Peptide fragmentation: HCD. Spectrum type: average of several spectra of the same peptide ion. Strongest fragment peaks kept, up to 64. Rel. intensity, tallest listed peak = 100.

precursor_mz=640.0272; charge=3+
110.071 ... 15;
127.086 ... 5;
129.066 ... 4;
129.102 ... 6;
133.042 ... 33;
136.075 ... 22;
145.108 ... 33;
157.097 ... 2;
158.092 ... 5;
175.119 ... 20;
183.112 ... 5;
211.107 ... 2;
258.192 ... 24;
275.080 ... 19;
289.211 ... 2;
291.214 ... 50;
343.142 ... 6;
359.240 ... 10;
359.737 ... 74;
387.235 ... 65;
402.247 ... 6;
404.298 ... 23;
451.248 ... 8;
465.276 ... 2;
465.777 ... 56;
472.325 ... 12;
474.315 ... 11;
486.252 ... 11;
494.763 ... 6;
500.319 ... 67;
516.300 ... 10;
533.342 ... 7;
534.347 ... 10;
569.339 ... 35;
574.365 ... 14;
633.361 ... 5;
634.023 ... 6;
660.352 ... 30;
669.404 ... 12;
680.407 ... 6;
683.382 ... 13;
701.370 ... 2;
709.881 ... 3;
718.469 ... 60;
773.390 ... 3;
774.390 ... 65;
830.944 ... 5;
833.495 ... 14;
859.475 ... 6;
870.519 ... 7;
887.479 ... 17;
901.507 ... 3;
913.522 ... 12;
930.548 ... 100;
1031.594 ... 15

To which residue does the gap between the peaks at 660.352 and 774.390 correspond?
Difference 114.038, in line with asparagine (N) (residue mass 114.043).

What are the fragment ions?
175.119 = y1 +R, 534.347 = y3 +K(+144.10)S, 718.469 = y5 +AL, 359.737 = y5^2, 833.495 = y6 +D, 930.548 = y7 +P, 465.777 = y7^2, 1031.594 = y8 +T, 516.300 = y8^2, 709.881 = y11^2 +C(+57.02)NL, 830.944 = y13^2 +EI, 258.192 = b1 +(+144.10)-L, 387.235 = b2 +E, 500.319 = b3 +I, 660.352 = b4 +C(+57.02), 774.390 = b5 +N, 887.479 = b6 +L, 158.092 = y1-17, 913.522 = y7-17, 701.370 = y11-17^2, 359.240 = a2, 472.325 = a3, 859.475 = a6, 634.023 = precursor-18^3, 275.080 = internal C(+57.02)N, 669.404 = internal PDALK(+144.10), 133.042 = immonium C(cam), 145.108 = tag ion

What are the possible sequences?
(+144.10)-LEIC(+57.02)NLTPDALK(+144.10)SR
ID confidence: 0.99

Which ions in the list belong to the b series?
b1, b2, b3, b4, b5 and b6.

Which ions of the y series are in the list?
y1, y3, y5, y6, y7, y8, y11 and y13.

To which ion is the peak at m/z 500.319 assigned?
m/z 500.319 is b3: the first 3 residues (LEI), charge 1+.